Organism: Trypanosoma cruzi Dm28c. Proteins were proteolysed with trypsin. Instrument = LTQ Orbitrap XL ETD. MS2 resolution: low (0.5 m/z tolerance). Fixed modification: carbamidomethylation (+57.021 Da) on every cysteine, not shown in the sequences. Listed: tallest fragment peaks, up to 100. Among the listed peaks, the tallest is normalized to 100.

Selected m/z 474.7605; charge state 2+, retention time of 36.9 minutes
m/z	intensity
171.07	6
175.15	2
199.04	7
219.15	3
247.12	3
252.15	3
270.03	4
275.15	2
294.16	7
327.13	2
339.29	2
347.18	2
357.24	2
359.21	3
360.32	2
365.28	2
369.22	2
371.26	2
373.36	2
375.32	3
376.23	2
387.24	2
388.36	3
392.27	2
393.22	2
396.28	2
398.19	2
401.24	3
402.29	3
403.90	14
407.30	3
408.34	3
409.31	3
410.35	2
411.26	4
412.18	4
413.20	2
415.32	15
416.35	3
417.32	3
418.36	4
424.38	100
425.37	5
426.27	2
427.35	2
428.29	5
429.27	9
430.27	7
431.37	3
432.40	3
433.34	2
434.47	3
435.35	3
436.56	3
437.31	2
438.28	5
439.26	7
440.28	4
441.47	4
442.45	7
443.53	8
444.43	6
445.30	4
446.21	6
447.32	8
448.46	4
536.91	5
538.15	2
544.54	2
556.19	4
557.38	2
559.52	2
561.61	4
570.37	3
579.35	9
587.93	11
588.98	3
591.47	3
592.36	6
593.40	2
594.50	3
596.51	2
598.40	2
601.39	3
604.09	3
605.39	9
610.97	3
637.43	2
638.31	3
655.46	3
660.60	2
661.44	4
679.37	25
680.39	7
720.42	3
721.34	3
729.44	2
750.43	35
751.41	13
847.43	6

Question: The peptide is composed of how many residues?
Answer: It contains 9 residues.

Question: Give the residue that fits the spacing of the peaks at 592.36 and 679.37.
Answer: They sit 87.01 apart, and that matches serine (S) (residue mass 87.03).

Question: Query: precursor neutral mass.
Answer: 947.506 Da = 2 × (m/z − 1.00728).

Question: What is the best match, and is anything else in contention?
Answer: TPASNAIFK
Posterior probability: 0.98
Other contenders: none

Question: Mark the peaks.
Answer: 171.07 a2 | 199.04 b2 | 252.15 b3-H2O | 294.16 y2 | 357.24 b4 | 407.30 y3 | 415.32 y8-H2O²⁺ | 424.38 y8²⁺ | 592.36 y5 | 593.40 y5 M+1 | 638.31 b7-NH3 | 679.37 y6 | 680.39 y6 M+1 | 750.43 y7 | 751.41 y7 M+1 | 847.43 y8

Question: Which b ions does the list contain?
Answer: b2 and b4.

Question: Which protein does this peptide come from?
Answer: aspartate--tRNA ligase (TCDM_08491, V5AS93), residues 220 to 228.

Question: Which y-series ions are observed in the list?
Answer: y2, y3, y5, y6, y7 and y8.

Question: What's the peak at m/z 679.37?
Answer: Peak at m/z 679.37, assigned y6: the last 6 residues (SNAIFK), charge 1+.